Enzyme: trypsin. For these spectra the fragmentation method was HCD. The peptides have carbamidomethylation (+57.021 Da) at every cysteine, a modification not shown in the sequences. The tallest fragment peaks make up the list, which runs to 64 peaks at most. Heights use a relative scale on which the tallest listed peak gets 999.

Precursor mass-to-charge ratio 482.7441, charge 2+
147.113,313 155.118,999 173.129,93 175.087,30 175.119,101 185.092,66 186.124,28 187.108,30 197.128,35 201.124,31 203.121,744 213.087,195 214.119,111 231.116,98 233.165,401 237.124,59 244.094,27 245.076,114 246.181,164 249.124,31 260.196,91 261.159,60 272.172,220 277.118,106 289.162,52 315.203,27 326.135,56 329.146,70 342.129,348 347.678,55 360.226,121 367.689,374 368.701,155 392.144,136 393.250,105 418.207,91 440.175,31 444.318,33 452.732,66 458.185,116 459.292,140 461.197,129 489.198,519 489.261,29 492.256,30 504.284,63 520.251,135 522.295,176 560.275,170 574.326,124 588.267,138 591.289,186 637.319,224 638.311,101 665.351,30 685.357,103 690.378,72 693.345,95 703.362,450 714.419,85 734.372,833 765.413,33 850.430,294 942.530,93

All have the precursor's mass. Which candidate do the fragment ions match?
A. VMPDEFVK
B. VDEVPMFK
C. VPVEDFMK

A
Totals of matched b and y ions: 8 for A, 1 for B and 2 for C.

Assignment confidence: high
Ion assignments:
- 147.113: y1
- 203.121: a2
- 231.116: b2
- 246.181: y2
- 342.129: int PDE
- 367.689: y6²⁺
- 392.144: int DEF
- 393.250: y3
- 489.198: int PDEF
- 504.284: y4-H2O
- 522.295: y4
- 588.267: int PDEFV
- 637.319: y5
- 734.372: y6
Likely also present: LFEDVNVK, charge 2, m/z 482.26; its peaks: b2 261.159, y3 360.226, y4 459.292, y6 703.362, y7 850.430